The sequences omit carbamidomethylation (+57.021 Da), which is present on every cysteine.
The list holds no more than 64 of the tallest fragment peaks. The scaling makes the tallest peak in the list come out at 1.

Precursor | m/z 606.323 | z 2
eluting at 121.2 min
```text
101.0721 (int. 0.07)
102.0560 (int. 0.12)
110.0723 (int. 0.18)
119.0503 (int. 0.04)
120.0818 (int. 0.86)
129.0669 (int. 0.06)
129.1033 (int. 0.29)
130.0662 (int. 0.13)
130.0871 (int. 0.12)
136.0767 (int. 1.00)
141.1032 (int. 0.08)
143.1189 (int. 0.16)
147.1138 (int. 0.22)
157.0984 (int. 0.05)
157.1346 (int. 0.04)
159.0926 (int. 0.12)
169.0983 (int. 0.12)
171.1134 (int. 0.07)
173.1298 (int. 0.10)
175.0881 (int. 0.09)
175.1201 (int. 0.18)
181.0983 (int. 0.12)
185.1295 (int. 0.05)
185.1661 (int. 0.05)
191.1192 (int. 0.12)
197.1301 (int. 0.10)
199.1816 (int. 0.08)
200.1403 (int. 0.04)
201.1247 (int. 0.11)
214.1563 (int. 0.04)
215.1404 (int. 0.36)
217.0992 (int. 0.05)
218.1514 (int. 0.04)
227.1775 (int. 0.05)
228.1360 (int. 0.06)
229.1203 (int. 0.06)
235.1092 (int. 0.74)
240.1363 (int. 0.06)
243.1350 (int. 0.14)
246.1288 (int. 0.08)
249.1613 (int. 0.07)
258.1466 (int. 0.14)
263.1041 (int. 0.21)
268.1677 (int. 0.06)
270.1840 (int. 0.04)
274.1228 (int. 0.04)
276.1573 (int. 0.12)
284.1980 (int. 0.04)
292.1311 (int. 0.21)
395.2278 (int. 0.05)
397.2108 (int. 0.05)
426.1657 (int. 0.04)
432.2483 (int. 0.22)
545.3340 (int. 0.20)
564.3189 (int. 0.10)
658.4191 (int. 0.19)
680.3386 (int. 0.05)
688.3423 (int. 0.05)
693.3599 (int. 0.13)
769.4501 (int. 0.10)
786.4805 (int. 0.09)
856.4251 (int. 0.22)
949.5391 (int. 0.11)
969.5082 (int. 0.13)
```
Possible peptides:
1) DFYQILGVEK, very high, 99%
Modified residues: none
Cleavages seen: 7 of 9
From protein: DnaJ-related protein SCJ1 (CAALFM_C601460CA, A0A1D8PPM1)
Position in protein: 23-32
Species: Candida albicans
Measured neutral mass: 1210.631 Da
Order taken from the database: D1-F2, G7-V8
Peak annotations: 101.07 = imm Q, 102.06 = imm E, 120.08 = imm F, 129.10 = y1-H2O+, 130.09 = y1-NH3+, 136.08 = imm Y, 143.12 = int. LG-CO, 147.11 = y1+, 157.10 = int. GV, 171.11 = int. LG, 199.18 = int. IL-CO, 201.12 = int. VE-CO, 227.18 = int. IL, 229.12 = int. VE, 235.11 = a2+, 258.15 = y2-H2O+, 263.10 = b2+, 270.18 = int. LGV, 276.16 = y2+, 284.20 = int. ILG, 292.13 = int. YQ, 426.17 = b3+, 432.25 = y4+, 545.33 = y5+, 658.42 = y6+, 769.45 = y7-NH3+, 786.48 = y7+, 949.54 = y8+

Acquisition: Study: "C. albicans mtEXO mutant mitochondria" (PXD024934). The sample analysed here came from Candida albicans. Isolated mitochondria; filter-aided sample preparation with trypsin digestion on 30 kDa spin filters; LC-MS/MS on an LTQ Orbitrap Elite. The sample: material: isolated mitochondria; extract: FASP trypsin digest. Protease: trypsin. These are HCD spectra acquired on LTQ Orbitrap Elite.